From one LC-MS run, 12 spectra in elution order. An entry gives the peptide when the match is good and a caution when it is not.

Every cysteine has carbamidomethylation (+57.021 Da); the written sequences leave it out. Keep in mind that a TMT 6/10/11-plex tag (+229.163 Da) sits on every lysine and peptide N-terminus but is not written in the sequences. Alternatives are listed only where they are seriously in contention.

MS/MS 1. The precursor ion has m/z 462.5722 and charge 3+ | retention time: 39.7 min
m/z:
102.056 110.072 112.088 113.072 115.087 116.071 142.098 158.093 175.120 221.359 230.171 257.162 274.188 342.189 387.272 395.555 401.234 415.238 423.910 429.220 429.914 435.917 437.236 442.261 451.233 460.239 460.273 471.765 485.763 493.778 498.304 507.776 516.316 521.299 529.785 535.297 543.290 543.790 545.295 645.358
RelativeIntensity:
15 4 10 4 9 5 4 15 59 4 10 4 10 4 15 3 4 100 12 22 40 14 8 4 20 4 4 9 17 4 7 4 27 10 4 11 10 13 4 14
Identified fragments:
  102.06 E immonium
  112.09 R-NH3 immonium
  158.09 y1-NH3
  175.12 y1
  230.17 whole tag
  257.16 y2-NH3
  274.19 y2
  387.27 y3
  401.23 y6++
  429.91 prec-H3PO4+++
  451.23 b6-H3PO4++
  498.30 y4-H2O
  507.78 b7-H3PO4++
  516.32 y4
  645.36 y5
Candidate peptides: {"S[Phospho]TSREELVR": "50%", "STS[Phospho]REELVR": "30%", "ST[Phospho]SREELVR": "15%"}
Localization is not certain.

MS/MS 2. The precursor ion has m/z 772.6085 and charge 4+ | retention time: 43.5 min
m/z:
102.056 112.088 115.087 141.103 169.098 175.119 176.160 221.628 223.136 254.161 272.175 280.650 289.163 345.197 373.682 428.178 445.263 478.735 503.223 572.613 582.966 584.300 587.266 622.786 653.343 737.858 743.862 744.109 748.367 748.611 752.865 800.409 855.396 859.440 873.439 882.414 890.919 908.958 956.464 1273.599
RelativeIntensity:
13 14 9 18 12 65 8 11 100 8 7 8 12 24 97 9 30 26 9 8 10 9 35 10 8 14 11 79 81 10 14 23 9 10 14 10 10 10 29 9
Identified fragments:
  102.06 E immonium
  112.09 R-NH3 immonium
  141.10 internal PA-CO
  169.10 internal PA
  175.12 y1
  223.14 y4++
  254.16 internal PR
  280.65 y5++
  345.20 b1
  373.68 y7++
  428.18 internal PAGSD
  445.26 y4
  478.74 b7-H3PO4++
  503.22 y10++
  587.27 y12++
  622.79 y13++
  873.44 b15-H3PO4++
  890.92 y19++
  908.96 b16-H3PO4++
  956.46 b7-H3PO4
Candidate peptides: {"DGAERES[Phospho]PRPPAAAEAPAGSDGEDGGRR": "90%"}
PTMs: phosphorylation on S7

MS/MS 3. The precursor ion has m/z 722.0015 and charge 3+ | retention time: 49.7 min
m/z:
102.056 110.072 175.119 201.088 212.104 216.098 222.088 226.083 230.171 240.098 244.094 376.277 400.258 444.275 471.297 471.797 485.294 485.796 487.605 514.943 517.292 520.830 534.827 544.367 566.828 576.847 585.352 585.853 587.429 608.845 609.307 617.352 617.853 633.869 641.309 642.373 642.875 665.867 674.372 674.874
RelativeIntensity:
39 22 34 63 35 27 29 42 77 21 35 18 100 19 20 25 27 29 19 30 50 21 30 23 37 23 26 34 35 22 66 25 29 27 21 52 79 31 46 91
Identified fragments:
  102.06 E immonium
  201.09 y2-H2O
  230.17 whole tag
  400.26 b3++
  517.29 b5++
  566.83 b6++
  587.43 b1
  617.35 b7++
  617.85 b7++ isotope
  674.37 b8++
Candidate peptides: {"KPDSM[Oxidation]VTNSS[Phospho]TENEA": "40%", "KPDSM[Oxidation]VTNSST[Phospho]ENEA": "30%", "KPDSM[Oxidation]VTNS[Phospho]STENEA": "15%"}
Localization is not certain.

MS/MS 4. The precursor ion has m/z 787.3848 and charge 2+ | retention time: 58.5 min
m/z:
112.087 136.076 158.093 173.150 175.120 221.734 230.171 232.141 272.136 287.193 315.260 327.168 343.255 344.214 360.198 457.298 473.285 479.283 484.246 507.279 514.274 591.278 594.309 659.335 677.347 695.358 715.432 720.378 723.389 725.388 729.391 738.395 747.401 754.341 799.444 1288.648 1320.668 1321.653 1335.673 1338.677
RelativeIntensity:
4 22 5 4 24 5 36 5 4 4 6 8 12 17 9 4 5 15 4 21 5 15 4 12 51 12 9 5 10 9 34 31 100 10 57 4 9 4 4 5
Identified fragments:
  112.09 R-NH3 immonium
  136.08 Y immonium
  158.09 y1-NH3
  175.12 y1
  230.17 whole tag
  272.14 y2-NH3
  287.19 b1
  327.17 internal PQT
  344.21 b2
  360.20 y3
  473.29 y4
  479.28 a3
  507.28 b3
  594.31 b4
  677.35 b5-H3PO4
  738.40 prec-H3PO4++
  799.44 y7
Candidate peptides: {"GGYST[Phospho]PQTLANR": "95%"}
PTMs: phosphorylation on T5

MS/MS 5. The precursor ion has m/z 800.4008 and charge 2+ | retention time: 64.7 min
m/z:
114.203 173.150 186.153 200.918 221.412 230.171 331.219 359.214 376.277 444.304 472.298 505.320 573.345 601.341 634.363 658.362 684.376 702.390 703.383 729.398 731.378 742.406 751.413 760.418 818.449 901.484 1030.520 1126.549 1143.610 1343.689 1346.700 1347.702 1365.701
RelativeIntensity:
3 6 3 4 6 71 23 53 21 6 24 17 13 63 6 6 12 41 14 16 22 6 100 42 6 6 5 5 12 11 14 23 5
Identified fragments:
  230.17 whole tag
  331.22 a1
  359.21 b1
  376.28 y1
  444.30 a2
  472.30 b2
  505.32 y2
  573.35 a3
  601.34 b3
  634.36 y3
  684.38 b4-H2O
  702.39 b4
  703.38 y4-H3PO4
  751.41 prec-H3PO4++
  901.48 y6-H3PO4
  1030.52 y7-H3PO4
  1126.55 b8-H3PO4
  1143.61 y8-H3PO4
Candidate peptides: {"ELETPS[Phospho]EEK": "90%", "ELET[Phospho]PSEEK": "10%"}
Localization is not certain.
PTMs: phosphorylation on S6

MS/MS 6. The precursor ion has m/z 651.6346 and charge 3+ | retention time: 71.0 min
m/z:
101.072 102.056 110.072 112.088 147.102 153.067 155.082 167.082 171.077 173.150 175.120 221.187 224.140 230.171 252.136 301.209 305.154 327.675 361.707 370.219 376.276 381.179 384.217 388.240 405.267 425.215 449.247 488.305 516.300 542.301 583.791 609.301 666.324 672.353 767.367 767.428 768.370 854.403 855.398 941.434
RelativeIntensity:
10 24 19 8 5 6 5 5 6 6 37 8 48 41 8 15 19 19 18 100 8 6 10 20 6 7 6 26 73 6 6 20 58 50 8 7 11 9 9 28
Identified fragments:
  101.07 Q immonium
  102.06 E immonium
  112.09 R-NH3 immonium
  155.08 internal GP
  175.12 y1
  230.17 whole tag
  301.21 b1
  305.15 y5++
  388.24 b2
  425.22 y3
  488.31 a3
  516.30 b3
  609.30 y5
  666.32 y6
  672.35 b5-H3PO4
  767.37 y7
  854.40 y8
  941.43 y9
Candidate peptides: {"ASQSS[Phospho]LESSTGPSYSR": "55%", "ASQS[Phospho]SLESSTGPSYSR": "40%"}
Localization is not certain.

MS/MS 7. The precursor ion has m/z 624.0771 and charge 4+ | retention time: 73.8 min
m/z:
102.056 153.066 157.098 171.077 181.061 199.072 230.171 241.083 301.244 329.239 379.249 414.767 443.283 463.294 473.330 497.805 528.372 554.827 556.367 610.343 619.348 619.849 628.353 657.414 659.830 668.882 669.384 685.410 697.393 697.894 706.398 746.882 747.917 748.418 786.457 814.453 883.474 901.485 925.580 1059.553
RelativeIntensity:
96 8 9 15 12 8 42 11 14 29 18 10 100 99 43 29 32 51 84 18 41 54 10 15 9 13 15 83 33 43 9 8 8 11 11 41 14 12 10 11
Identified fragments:
  102.06 E immonium
  157.10 internal GV
  230.17 whole tag
  301.24 a1
  329.24 b1
  379.25 y5++
  414.77 y6++
  443.28 b2
  463.29 y7++
  473.33 y2
  497.81 y8-H3PO4++
  528.37 a3
  554.83 y9-H3PO4++
  556.37 b3
  619.35 y10-H3PO4++
  619.85 y10-H3PO4++ isotope
  657.41 a4
  668.88 y11-H3PO4++
  669.38 y11-H3PO4++ isotope
  685.41 b4
  697.39 y12-H3PO4++
  697.89 y12-H3PO4++ isotope
  747.92 y13-H3PO4++
  748.42 y13-H3PO4++ isotope
  786.46 a5
  814.45 b5
  883.47 b6-H2O
  901.49 b6
  925.58 y7
  1059.55 b8
Candidate peptides: {"VNLEESTGVENS[Phospho]PAGARPK": "99%"}
PTMs: phosphorylation on S12

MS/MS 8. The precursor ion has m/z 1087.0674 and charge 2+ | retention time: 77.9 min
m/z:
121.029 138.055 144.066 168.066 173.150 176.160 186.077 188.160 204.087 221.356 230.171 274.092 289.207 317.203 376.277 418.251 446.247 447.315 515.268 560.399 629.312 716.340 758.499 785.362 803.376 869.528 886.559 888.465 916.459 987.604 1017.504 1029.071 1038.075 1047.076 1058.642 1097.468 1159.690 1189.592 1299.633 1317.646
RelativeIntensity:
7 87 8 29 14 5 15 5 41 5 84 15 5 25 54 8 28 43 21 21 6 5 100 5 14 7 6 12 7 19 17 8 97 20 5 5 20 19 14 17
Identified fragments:
  230.17 whole tag
  289.21 a1
  317.20 b1
  376.28 y1
  418.25 a2
  446.25 b2
  447.32 y2
  515.27 b3-H3PO4
  560.40 y3
  629.31 b4-H3PO4
  716.34 b5-H3PO4
  758.50 y5
  803.38 b6-H3PO4
  869.53 y6-NH3
  886.56 y6
  916.46 b7-H3PO4
  987.60 y7
  1017.50 b8-H3PO4
  1038.08 prec-H3PO4++
  1058.64 y8
  1097.47 b8-H2O
  1159.69 y9
  1189.59 b10-H3PO4
  1317.65 b11-H3PO4
Candidate peptides: {"SES[Phospho]NSSITATQPTLAK": "80%", "SESNS[Phospho]SITATQPTLAK": "15%", "SESNSS[Phospho]ITATQPTLAK": "5%"}
Localization is not certain.

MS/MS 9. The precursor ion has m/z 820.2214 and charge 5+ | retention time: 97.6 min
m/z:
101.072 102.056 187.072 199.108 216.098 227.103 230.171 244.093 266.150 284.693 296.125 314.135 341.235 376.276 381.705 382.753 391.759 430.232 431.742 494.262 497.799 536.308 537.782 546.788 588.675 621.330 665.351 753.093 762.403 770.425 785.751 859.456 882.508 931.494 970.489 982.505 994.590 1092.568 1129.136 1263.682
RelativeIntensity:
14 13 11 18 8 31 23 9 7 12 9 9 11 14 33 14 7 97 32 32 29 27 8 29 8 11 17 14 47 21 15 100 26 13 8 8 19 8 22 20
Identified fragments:
  101.07 Q immonium
  102.06 E immonium
  187.07 internal GE
  199.11 internal TP
  216.10 internal SQ
  227.10 internal PE
  230.17 whole tag
  244.09 internal GGE
  266.15 internal PPA
  284.69 b3-H3PO4++
  296.13 internal TPD-H2O
  314.14 internal TPD
  341.24 b4-H3PO4++
  376.28 y1
  381.71 y4++
  391.76 b5-H3PO4++
  430.23 y5++
  431.74 b5-H2O++
  494.26 y6++
  497.80 b7-H3PO4++
  536.31 y2
  537.78 b7-H2O++
  546.79 b7++
  621.33 b12+++
  665.35 y3
  762.40 y4
  770.43 internal PEKGE
  785.75 b17+++
  859.46 y5
  882.51 b12-H3PO4++
  931.49 b12++
  970.49 y6-NH3
  994.59 b7-H3PO4
  1092.57 b7
  1129.14 b17-H3PO4++
Candidate peptides: {"RLS[Phospho]LTPDPEKGEPPALDPESQGGEAQPPECK": "85%"}
PTMs: phosphorylation on S3

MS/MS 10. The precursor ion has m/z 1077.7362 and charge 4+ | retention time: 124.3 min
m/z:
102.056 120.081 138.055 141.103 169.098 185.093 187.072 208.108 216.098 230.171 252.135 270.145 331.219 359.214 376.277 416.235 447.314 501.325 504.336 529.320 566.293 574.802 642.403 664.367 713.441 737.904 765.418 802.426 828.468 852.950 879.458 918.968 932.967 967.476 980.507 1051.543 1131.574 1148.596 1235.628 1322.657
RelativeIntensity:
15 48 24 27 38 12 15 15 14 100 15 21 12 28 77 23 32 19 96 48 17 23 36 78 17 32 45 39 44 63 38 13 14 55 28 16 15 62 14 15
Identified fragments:
  102.06 E immonium
  120.08 F immonium
  141.10 internal PA-CO
  169.10 internal PA
  185.09 internal SP
  187.07 internal AD
  216.10 internal TN
  230.17 whole tag
  252.14 internal PAT-H2O
  270.15 internal PAT
  331.22 a1
  359.21 b1
  376.28 y1
  416.24 b2
  447.31 y2
  501.33 a3
  504.34 y3
  529.32 b3
  566.29 y9-NH3++
  574.80 y9++
  642.40 b4
  664.37 y4
  713.44 b5
  737.90 b9++
  765.42 y5
  802.43 b10++
  828.47 b6
  852.95 b11++
  879.46 y6
  932.97 b12++
  967.48 b13-H3PO4++
  980.51 y7
  1051.54 y8
  1131.57 y9-NH3
  1148.60 y9
  1235.63 y10
  1322.66 y11
Candidate peptides: {"EGILADCEKETCS[Phospho]PVS[Phospho]EGEEFSSPATNTCGAK": "80%", "EGILADCEKETCS[Phospho]PVSEGEEFS[Phospho]SPATNTCGAK": "10%", "EGILADCEKETCS[Phospho]PVSEGEEFSS[Phospho]PATNTCGAK": "10%"}
Localization is not certain.

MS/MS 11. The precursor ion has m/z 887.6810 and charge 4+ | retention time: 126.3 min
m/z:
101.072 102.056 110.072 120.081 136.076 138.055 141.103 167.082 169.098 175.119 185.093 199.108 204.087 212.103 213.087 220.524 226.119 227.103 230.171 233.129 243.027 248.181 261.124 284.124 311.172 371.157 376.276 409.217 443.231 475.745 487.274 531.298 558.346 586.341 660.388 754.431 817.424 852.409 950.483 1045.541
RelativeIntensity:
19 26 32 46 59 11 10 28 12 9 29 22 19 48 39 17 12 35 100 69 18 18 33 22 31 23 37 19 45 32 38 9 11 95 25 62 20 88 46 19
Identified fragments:
  102.06 E immonium
  120.08 F immonium
  136.08 Y immonium
  230.17 whole tag
  284.12 internal PDA
  311.17 internal PNV
  371.16 internal PDAS
  376.28 y1
  475.75 y6++
  487.27 b3-H3PO4
  586.34 b4-H3PO4
  660.39 y4-CH4SO
  754.43 b6-H3PO4
  852.41 b6
  950.48 y6
Candidate peptides: {"STS[Phospho]VPAPYISVTPDASPNVFEEPESNM[Oxidation]K": "35%", "ST[Phospho]SVPAPYISVTPDASPNVFEEPESNM[Oxidation]K": "15%", "S[Phospho]TSVPAPYISVTPDASPNVFEEPESNM[Oxidation]K": "5%"}
Localization is not certain.

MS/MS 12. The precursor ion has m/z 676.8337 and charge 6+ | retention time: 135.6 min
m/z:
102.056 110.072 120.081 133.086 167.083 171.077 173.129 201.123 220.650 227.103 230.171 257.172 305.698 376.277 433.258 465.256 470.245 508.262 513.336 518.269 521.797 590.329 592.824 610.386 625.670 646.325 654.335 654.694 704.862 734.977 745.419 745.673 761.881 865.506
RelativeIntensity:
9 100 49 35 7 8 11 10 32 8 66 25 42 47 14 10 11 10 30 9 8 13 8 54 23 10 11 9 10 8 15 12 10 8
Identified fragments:
  102.06 E immonium
  110.07 H immonium
  120.08 F immonium
  173.13 internal SL-CO
  201.12 internal SL
  230.17 whole tag
  257.17 y2++
  305.70 y3++
  376.28 y1
  433.26 y6++
  465.26 b6-H3PO4++
  513.34 y2
  521.80 b7-H3PO4++
  590.33 b8-H3PO4++
  610.39 y3
  704.86 b10-H3PO4++
  761.88 b11-H3PO4++
  865.51 y6
Candidate peptides: {"FRT[Phospho]PSELHNDNFSLSTIAEGSHPNDDPSAPHK": "65%", "FRTPS[Phospho]ELHNDNFSLSTIAEGSHPNDDPSAPHK": "25%"}
Localization is not certain.

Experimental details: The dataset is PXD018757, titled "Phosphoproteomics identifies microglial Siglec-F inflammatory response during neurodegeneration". The specimen is from Mus musculus. Phosphoproteomics of mouse models of neurodegeneration (CK-p25, 5XFAD, Tau P301S) in hippocampus and cortex, compared with wild-type or control mice. TMT-multiplexed peptides were enriched for phosphotyrosine, MAPK/CDK substrate motifs or global phosphopeptides. Conditions of this sample: method: TMT labelled, phosphopeptide enrichment, LC-MS/MS. Proteins were cut into peptides with trypsin. Fragmentation method: HCD.